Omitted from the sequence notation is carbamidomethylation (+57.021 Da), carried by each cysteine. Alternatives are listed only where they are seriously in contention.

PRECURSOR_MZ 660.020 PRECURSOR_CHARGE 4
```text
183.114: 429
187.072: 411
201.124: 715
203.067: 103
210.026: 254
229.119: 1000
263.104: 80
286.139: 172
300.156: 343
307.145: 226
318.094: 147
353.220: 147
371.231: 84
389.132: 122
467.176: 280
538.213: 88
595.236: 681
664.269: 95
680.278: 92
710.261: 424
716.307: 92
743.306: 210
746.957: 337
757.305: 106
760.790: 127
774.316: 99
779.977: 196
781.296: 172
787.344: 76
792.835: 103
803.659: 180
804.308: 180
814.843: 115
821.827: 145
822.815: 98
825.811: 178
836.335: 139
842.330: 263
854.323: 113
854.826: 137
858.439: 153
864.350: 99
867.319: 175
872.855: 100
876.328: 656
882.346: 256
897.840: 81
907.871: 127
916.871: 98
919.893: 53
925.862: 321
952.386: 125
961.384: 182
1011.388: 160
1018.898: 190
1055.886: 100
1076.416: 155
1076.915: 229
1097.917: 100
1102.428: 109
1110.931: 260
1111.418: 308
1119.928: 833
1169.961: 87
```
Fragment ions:
  307.145 y2
  467.176 y3
  538.213 y4
  595.236 y5
  710.261 y6
  781.296 y7
  882.346 y8
  825.811 y14^2
  876.328 y15^2
  925.862 y16^2
  961.384 y17^2
  1018.898 y18^2
  1076.416 y19^2
  1119.928 y20^2
  229.119 b2
  300.156 b3
  716.307 b7
  787.344 b8
  867.319 y15-18^2
  952.386 y17-18^2
  1110.931 y20-18^2
  1111.418 y20-17^2
  201.124 a2
  187.072 DA internal
  203.067 SD internal
  286.139 DAV internal
  318.094 SDD internal
  389.132 SDDA internal
  1076.915 y19^2 M+1
Candidate peptides:
* LDAVSDDAVTMGNWLETADGACCK plus a calcium ion in place of two protons (+37.947 Da), site not determined - fairly confident, 90%

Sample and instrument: The digest was prepared with trypsin. MS/MS acquired on Q Exactive.